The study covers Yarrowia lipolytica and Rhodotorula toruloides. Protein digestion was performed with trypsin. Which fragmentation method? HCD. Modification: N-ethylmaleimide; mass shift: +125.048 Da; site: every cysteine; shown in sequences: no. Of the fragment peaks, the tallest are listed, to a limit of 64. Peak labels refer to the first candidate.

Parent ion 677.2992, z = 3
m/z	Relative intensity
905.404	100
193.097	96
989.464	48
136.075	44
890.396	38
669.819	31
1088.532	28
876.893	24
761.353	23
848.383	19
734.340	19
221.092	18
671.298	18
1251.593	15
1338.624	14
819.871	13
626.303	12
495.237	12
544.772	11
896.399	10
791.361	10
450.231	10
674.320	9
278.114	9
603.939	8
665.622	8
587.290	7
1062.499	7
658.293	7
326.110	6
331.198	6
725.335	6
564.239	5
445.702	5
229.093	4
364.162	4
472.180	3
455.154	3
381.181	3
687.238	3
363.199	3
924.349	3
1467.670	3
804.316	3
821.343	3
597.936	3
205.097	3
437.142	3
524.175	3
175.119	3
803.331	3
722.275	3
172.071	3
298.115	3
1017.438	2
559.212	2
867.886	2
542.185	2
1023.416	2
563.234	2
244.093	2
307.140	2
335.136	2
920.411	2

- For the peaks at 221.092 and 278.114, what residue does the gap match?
  Gap 57.022: glycine (G), residue mass 57.021.

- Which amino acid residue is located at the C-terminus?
  The residue is arginine (R).

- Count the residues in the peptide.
  Its length is 20 residues.

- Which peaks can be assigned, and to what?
  905.404: y18++, 193.097: a2, 989.464: y9, 136.075: immonium Y, 890.396: y8, 669.819: y12++, 1088.532: y10, 876.893: y17++, 761.353: y7, 848.383: y16++, 734.340: y13++, 221.092: b2, 671.298: precursor-H2O+++, 1251.593: y11, 1338.624: y12, 819.871: y15++, 626.303: y11++, 495.237: y9++, 544.772: y10++, 896.399: y18-H2O++, 791.361: y14++, 450.231: y4, 674.320: y6, 278.114: b3, 603.939: y18+++, 587.290: y5, 658.293: y19+++, 725.335: y13-H2O++, 445.702: y8++, 229.093: int. GGN, 381.181: y7++, 363.199: y3, 924.349: b10-H2O, 1467.670: y13, 175.119: y1, 172.071: int. GN, 867.886: y17-H2O++, 1023.416: b11-H2O, 244.093: int. NE, 307.140: a4, 335.136: b4

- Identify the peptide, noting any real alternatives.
  1. GYGGGGNESYVVESSHSSTR | confident